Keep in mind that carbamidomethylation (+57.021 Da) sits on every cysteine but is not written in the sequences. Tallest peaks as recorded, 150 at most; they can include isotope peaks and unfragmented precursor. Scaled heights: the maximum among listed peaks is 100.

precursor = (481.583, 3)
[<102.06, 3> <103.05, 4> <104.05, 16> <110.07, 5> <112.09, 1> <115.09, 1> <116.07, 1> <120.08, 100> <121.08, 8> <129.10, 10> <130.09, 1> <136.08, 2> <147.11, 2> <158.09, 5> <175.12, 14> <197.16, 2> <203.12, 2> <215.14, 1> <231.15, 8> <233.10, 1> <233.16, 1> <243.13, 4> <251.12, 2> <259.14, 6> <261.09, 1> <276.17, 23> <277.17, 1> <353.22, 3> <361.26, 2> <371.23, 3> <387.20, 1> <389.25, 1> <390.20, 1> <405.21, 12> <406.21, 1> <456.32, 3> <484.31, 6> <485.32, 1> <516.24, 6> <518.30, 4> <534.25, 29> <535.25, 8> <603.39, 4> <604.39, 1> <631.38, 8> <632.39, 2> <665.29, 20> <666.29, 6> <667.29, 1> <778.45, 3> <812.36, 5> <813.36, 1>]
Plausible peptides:
1. KLEIFFMEETR [high, 99%]
Modified residues: none | Chemical formula: C66H103N15O19S | Calculated monoisotopic mass: 1441.7275 Da | Cleavages seen: 8 of 10 | Order taken from the database: K1-E3
Annotated peaks:
102.06: imm(E)
104.05: imm(M)
112.09: imm(R-NH3)
120.08: imm(F)
121.08: imm(F) isotope
158.09: y1-NH3
175.12: y1
215.14: int. LE-CO
233.10: int. ME-CO
243.13: int. LE
259.14: y2-NH3
261.09: int. ME
276.17: y2
277.17: y2 isotope
353.22: b3-H2O
371.23: b3
387.20: y3-H2O
390.20: int. EIF
405.21: y3
406.21: y3 isotope
456.32: a4
484.31: b4
485.32: b4 isotope
516.24: y4-H2O
534.25: y4
535.25: y4 isotope
603.39: a5
604.39: a5 isotope
631.38: b5
632.39: b5 isotope
665.29: y5
666.29: y5 isotope
667.29: y5 2nd isotope
778.45: b6
812.36: y6
813.36: y6 isotope

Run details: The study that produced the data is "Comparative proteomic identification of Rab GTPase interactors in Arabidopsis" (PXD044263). Material from Arabidopsis thaliana was analysed. Conditions of this sample: strain: Col-0; material: roots; treatment: naphthyl acetic acid; dose: 5 µM; time: 3 days after treatment (17 days growth); medium: 0.3x Murashige and Skoog, 1% sucrose, liquid; extract: anti-GFP co-immunoprecipitation of crosslinked microsomes. Proteins were digested with trypsin. Recorded on Q Exactive.